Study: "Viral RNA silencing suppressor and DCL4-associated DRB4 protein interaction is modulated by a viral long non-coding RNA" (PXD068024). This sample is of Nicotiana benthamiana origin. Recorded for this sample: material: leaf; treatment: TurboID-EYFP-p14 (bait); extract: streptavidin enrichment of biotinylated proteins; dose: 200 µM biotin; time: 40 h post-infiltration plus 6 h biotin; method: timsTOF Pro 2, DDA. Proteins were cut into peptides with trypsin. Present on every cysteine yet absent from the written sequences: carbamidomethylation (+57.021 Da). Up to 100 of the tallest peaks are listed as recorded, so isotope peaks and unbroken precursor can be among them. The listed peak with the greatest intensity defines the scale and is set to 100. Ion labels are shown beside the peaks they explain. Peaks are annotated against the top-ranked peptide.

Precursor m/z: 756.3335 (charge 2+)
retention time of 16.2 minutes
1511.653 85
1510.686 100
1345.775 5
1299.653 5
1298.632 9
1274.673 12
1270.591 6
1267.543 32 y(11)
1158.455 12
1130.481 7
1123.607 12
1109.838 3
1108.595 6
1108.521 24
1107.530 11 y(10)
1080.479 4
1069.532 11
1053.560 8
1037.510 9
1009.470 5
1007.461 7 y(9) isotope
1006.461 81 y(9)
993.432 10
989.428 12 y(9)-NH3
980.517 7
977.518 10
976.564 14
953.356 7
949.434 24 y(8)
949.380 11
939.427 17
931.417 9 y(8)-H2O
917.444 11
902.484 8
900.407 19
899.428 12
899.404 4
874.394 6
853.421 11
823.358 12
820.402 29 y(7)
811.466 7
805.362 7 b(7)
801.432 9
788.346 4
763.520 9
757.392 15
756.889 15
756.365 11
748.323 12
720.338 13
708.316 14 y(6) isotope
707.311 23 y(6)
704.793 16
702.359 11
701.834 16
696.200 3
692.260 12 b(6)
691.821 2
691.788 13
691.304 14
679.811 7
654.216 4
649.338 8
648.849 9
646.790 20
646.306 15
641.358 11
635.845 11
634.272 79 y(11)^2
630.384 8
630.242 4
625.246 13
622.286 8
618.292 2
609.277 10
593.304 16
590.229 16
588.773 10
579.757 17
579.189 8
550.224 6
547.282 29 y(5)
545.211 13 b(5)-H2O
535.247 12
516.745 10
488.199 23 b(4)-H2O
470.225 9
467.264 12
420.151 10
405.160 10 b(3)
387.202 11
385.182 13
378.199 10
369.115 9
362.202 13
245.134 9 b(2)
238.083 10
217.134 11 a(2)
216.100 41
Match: LMCTGEICTAAER (very strong)
Calculated mass: 1510.6578 Da
Explained intensity: 30%
Bonds covered: 7 of 12
Precursor neutral mass: 1510.652 Da
Order taken from the database: L1-M2, T9-R13